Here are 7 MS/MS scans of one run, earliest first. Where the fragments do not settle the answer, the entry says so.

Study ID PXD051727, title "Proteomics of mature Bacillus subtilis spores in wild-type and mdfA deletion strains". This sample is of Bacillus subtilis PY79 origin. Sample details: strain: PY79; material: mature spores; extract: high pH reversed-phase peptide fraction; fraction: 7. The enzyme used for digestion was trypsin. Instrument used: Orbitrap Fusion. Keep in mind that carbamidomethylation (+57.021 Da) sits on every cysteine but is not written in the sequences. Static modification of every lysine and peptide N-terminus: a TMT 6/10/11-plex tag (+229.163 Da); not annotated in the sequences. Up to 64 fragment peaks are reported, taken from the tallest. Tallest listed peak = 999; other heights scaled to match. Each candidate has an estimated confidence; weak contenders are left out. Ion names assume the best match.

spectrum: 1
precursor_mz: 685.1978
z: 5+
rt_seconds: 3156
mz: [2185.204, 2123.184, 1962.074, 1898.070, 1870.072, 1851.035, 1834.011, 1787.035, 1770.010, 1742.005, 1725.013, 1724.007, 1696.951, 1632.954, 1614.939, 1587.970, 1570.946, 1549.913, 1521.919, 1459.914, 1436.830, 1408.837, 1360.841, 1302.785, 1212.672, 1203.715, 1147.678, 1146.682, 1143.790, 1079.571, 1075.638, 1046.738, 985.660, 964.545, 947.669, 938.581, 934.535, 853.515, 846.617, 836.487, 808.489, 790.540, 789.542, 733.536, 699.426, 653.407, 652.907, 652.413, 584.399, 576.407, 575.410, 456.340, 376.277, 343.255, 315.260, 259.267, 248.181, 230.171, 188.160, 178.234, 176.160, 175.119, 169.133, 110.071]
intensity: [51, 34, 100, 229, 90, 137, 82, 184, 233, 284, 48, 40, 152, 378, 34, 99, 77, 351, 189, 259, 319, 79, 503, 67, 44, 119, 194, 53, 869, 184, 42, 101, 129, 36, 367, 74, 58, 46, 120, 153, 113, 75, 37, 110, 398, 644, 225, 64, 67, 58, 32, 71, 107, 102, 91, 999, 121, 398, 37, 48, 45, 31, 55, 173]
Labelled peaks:
| m/z | ion |
|---|---|
| 376.277 | y1 +K |
| 733.536 | y2 +K |
| 846.617 | y3 +I |
| 947.669 | y4 +T |
| 1046.738 | y5 +V |
| 1143.790 | y6 +P |
| 652.413 | y7^2 +C |
| 1360.841 | y8 +G |
| 1459.914 | y9 +V |
| 1587.970 | y10 +Q |
| 343.255 | b1 +I |
| 456.340 | b2 +I |
| 584.399 | b3 +Q |
| 699.426 | b4 +D |
| 836.487 | b5 +H |
| 964.545 | b6 +Q |
| 1079.571 | b7 +D |
| 1436.830 | b8 +K |
| 1549.913 | b9 +L |
| 1696.951 | b10 +M(ox) |
| 1834.011 | b11 +H |
| 1962.074 | b12 +Q |
| 1570.946 | y10-17 |
| 1632.954 | b10-64 |
| 1770.010 | b11-64 |
| 1898.070 | b12-64 |
| 315.260 | a1 |
| 808.489 | a5 |
| 1408.837 | a8 |
| 1521.919 | a9 |
| 110.071 | H immonium |
| 230.171 | cleaved tag |
Likeliest peptide: IIQDHQDKLM(ox)HQVGCPVTIKK as its M+1 isotope
Est. probability: 98%

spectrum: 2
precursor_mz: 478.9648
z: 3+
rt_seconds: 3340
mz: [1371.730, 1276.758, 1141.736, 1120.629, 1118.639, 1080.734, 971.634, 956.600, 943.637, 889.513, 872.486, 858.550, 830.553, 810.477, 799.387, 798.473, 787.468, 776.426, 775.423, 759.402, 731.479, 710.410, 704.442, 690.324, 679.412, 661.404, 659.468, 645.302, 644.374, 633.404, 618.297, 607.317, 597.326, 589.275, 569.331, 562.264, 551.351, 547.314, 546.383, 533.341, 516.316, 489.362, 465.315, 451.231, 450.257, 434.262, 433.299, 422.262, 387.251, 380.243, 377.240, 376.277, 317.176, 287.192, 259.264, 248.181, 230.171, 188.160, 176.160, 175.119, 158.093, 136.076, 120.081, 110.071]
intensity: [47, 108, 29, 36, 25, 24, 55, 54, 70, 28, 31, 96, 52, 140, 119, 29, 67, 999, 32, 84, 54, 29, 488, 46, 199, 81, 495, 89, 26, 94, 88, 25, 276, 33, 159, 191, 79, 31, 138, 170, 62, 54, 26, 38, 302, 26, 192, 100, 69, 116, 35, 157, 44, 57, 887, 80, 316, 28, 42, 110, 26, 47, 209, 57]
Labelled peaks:
| m/z | ion |
|---|---|
| 376.277 | y1 +K |
| 433.299 | y2 +G |
| 546.383 | y3 +L |
| 659.468 | y4 +L |
| 377.240 | b1 +F |
| 533.341 | b2 +R |
| 661.404 | b3 +Q |
| 776.426 | b4 +N(deam) |
| 889.513 | b5 +L |
| 516.316 | b2-17 |
| 644.374 | b3-17 |
| 759.402 | b4-17 |
| 872.486 | b5-17 |
| 633.404 | a3 |
| 120.081 | F immonium |
| 230.171 | cleaved tag |
Likeliest peptide: FRQN(deam)LLGK
Est. probability: 99%

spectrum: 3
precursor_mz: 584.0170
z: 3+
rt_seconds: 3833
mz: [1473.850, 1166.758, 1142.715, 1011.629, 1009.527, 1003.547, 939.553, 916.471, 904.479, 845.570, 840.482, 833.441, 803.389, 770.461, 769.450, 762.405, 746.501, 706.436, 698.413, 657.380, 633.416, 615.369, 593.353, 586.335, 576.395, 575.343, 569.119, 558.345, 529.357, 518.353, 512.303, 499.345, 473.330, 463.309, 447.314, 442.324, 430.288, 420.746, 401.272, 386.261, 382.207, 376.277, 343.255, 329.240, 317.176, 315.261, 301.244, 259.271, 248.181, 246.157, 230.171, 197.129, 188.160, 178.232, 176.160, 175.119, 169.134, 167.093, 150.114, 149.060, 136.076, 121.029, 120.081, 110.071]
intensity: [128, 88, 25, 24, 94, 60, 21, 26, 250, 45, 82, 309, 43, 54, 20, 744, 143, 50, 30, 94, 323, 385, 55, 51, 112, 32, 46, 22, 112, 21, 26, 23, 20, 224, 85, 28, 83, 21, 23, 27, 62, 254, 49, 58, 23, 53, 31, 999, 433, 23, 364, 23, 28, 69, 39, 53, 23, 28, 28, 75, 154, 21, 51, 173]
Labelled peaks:
| m/z | ion |
|---|---|
| 376.277 | y1 +K |
| 463.309 | y2 +S |
| 576.395 | y3 +L |
| 633.416 | y4 +G |
| 746.501 | y5 +I |
| 845.570 | y6 +V |
| 343.255 | b1 +I |
| 558.345 | b4 +TGG |
| 615.369 | b5 +G |
| 762.405 | b6 +M(ox) |
| 833.441 | b7 +A |
| 904.479 | b8 +A |
| 1003.547 | b9 +V |
| 840.482 | b8-64 |
| 939.553 | b9-64 |
| 315.261 | a1 |
| 473.330 | a3 |
| 230.171 | cleaved tag |
Likeliest peptide: ITGGGM(ox)AAVIGLSK as its M+1 isotope
Est. probability: 99%

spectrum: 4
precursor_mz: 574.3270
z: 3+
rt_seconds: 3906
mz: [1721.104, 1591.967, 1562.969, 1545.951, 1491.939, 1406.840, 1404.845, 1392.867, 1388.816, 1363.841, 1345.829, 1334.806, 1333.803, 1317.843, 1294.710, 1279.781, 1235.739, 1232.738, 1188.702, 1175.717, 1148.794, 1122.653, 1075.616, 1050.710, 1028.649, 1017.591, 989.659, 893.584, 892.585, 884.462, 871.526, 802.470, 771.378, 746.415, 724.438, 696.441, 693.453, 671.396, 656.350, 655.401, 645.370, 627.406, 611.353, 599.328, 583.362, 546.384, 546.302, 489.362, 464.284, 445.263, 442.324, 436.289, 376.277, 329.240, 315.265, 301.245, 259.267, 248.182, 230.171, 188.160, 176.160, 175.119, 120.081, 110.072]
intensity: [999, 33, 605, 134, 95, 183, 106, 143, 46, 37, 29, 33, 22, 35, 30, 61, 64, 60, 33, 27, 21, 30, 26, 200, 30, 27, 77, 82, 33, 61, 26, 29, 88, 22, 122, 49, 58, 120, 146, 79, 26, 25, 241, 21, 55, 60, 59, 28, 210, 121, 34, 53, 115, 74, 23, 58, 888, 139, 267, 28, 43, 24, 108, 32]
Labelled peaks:
| m/z | ion |
|---|---|
| 175.119 | y1 +R |
| 546.302 | y6 |
| 645.370 | y7 +V |
| 746.415 | y8 +T |
| 445.263 | b2 +SQ |
| 655.401 | b4 +PL |
| 802.470 | b5 +F |
| 627.406 | a4 |
| 120.081 | F immonium |
| 230.171 | cleaved tag |
Likeliest peptide: SQPLFTATVSAVGGR as its M+1 isotope
Est. probability: 85%
Lower-ranked matches: something else [15%]

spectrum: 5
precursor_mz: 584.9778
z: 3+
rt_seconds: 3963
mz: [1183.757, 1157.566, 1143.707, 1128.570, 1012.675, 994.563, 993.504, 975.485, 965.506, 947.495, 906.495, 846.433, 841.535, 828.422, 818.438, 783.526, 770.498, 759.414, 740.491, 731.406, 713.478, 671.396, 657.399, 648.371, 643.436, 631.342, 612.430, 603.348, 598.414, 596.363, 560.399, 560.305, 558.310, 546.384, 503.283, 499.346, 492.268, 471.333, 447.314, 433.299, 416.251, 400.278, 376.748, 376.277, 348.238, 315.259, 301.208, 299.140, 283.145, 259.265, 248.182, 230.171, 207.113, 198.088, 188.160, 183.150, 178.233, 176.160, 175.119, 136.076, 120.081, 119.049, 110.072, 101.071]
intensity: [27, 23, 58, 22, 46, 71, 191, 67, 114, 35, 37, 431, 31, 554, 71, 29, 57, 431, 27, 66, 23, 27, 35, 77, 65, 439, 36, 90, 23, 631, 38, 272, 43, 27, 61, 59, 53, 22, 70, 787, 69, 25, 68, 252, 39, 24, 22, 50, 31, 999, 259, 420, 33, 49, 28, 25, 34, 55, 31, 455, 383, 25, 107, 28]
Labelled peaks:
| m/z | ion |
|---|---|
| 376.277 | y1 +K |
| 433.299 | y2 +G |
| 596.363 | y3 +Y |
| 906.495 | y5 +FY |
| 416.251 | b1 +W |
| 503.283 | b2 +S |
| 560.305 | b3 +G |
| 631.342 | b4 +A |
| 846.433 | b6 +QS |
| 993.504 | b7 +F |
| 828.422 | b6-18 |
| 975.485 | b7-18 |
| 603.348 | a4 |
| 818.438 | a6 |
| 965.506 | a7 |
| 101.071 | Q immonium |
| 120.081 | F immonium |
| 136.076 | Y immonium |
| 230.171 | cleaved tag |
Likeliest peptide: WSGAQSFYYGK as its M+1 isotope
Est. probability: 99%

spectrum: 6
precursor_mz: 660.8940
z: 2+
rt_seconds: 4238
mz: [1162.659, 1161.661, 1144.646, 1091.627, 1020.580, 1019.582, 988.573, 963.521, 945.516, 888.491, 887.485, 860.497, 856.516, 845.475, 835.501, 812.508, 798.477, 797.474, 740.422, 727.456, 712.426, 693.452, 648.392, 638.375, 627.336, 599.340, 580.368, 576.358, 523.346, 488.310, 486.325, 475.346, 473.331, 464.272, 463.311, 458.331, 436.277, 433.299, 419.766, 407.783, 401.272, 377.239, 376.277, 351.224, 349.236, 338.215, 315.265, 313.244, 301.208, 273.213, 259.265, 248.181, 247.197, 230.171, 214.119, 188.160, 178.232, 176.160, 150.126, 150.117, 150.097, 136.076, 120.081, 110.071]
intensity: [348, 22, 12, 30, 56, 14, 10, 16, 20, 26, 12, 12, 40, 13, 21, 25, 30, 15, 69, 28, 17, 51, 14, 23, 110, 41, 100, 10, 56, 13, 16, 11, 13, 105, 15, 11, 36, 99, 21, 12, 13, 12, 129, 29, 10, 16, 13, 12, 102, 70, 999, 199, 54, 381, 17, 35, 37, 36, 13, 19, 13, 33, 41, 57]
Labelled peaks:
| m/z | ion |
|---|---|
| 376.277 | y1 +K |
| 433.299 | y2 +G |
| 580.368 | y3 +F |
| 693.452 | y4 +L |
| 856.516 | y5 +Y |
| 1019.582 | y6 +Y |
| 301.208 | b1 +A |
| 464.272 | b2 +Y |
| 627.336 | b3 +Y |
| 740.422 | b4 +L |
| 887.485 | b5 +F |
| 273.213 | a1 |
| 436.277 | a2 |
| 599.340 | a3 |
| 712.426 | a4 |
| 120.081 | F immonium |
| 136.076 | Y immonium |
| 230.171 | cleaved tag |
| 888.491 | b5 13C |
| 1020.580 | y6 13C |
Likeliest peptide: AYYLFGK as its M+1 isotope
Est. probability: 99%

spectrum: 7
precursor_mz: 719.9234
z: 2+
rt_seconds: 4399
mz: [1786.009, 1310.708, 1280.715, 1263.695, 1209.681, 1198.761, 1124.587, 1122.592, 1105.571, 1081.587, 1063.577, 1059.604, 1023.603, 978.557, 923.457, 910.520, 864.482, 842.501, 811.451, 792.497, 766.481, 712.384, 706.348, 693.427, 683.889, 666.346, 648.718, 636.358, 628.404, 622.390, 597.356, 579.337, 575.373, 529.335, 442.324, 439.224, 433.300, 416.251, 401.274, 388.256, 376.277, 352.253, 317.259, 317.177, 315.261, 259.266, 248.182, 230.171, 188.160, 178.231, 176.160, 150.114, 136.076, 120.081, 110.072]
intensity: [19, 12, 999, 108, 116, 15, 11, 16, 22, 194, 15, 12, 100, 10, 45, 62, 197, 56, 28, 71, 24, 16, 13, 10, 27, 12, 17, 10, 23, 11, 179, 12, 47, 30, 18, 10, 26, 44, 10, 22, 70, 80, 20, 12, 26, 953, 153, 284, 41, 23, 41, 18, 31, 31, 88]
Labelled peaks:
| m/z | ion |
|---|---|
| 376.277 | y1 +K |
| 433.300 | y2 +G |
| 575.373 | y4 +AA |
| 712.384 | y5 +D(na) |
| 811.451 | y6 +V |
| 910.520 | y7 +V |
| 1023.603 | y8 +L |
| 416.251 | b1 +W |
| 529.335 | b2 +L |
| 628.404 | b3 +V |
| 864.482 | b5 +VD(na) |
| 1063.577 | b8 +AAG |
| 388.256 | a1 |
| 230.171 | cleaved tag |
Likeliest peptide: WLVVDAAGK plus a sodium ion in place of a proton (+21.982 Da), site not determined
Est. probability: 40%
Lower-ranked matches: something else [60%]